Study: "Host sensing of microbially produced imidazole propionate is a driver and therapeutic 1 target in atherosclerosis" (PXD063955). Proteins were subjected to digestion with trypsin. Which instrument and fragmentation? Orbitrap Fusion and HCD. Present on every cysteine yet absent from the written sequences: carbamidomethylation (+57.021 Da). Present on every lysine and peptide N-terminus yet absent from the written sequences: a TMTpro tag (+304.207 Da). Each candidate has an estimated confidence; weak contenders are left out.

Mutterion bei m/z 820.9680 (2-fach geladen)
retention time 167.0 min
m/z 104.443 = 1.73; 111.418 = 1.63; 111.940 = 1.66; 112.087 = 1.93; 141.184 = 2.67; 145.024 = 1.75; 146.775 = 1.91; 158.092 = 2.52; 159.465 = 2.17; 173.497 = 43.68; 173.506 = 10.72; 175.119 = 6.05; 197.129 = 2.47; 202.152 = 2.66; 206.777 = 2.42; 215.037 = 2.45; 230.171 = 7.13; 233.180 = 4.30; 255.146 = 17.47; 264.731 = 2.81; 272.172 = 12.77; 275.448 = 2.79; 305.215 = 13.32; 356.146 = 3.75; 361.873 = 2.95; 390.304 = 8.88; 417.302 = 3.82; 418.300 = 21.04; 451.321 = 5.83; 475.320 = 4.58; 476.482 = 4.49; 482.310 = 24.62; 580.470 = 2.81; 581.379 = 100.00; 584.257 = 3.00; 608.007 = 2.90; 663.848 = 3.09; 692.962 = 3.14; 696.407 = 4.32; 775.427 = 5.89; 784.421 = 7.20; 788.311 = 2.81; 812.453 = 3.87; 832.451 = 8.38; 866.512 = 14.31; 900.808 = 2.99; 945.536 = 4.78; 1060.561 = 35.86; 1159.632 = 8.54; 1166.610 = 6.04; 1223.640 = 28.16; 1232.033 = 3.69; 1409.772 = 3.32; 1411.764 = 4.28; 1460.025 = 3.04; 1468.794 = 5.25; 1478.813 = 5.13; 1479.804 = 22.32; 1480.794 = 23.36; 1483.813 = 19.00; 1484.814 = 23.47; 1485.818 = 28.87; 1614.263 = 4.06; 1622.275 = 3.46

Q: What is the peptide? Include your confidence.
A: IGGNEGIDVPIPR
Probability correct: 0.99

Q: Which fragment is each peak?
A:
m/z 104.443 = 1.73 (unknown); 111.418 = 1.63 (unknown); 111.940 = 1.66 (unknown); 112.087 = 1.93 (imm R-NH3); 141.184 = 2.67 (unknown); 145.024 = 1.75 (unknown); 146.775 = 1.91 (unknown); 158.092 = 2.52 (y1-NH3); 159.465 = 2.17 (unknown); 173.497 = 43.68 (unknown); 173.506 = 10.72 (unknown); 175.119 = 6.05 (y1); 197.129 = 2.47 (int. VP); 202.152 = 2.66 (unknown); 206.777 = 2.42 (unknown); 215.037 = 2.45 (unknown); 230.171 = 7.13 (unknown); 233.180 = 4.30 (unknown); 255.146 = 17.47 (y2-NH3); 264.731 = 2.81 (unknown); 272.172 = 12.77 (y2); 275.448 = 2.79 (unknown); 305.215 = 13.32 (intact tag); 356.146 = 3.75 (unknown); 361.873 = 2.95 (unknown); 390.304 = 8.88 (a1); 417.302 = 3.82 (unknown); 418.300 = 21.04 (b1); 451.321 = 5.83 (unknown); 475.320 = 4.58 (b2); 476.482 = 4.49 (unknown); 482.310 = 24.62 (y4); 580.470 = 2.81 (unknown); 581.379 = 100.00 (y5); 584.257 = 3.00 (unknown); 608.007 = 2.90 (unknown); 663.848 = 3.09 (unknown); 692.962 = 3.14 (unknown); 696.407 = 4.32 (y6); 775.427 = 5.89 (b5); 784.421 = 7.20 (unknown); 788.311 = 2.81 (unknown); 812.453 = 3.87 (precursor-NH3++); 832.451 = 8.38 (b6); 866.512 = 14.31 (y8); 900.808 = 2.99 (unknown); 945.536 = 4.78 (b7); 1060.561 = 35.86 (b8); 1159.632 = 8.54 (b9); 1166.610 = 6.04 (y11); 1223.640 = 28.16 (y12); 1232.033 = 3.69 (unknown); 1409.772 = 3.32 (unknown); 1411.764 = 4.28 (unknown); 1460.025 = 3.04 (unknown); 1468.794 = 5.25 (unknown); 1478.813 = 5.13 (unknown); 1479.804 = 22.32 (unknown); 1480.794 = 23.36 (unknown); 1483.813 = 19.00 (unknown); 1484.814 = 23.47 (unknown); 1485.818 = 28.87 (unknown); 1614.263 = 4.06 (unknown); 1622.275 = 3.46 (unknown)

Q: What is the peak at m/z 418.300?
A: m/z 418.300 is identified as b1, representing the first residue (I), charge 1+.

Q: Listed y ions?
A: y1, y2, y4, y5, y6, y8, y11 and y12.

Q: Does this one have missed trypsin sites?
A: No missed cleavages.

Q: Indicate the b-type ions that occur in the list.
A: b1, b2, b5, b6, b7, b8 and b9.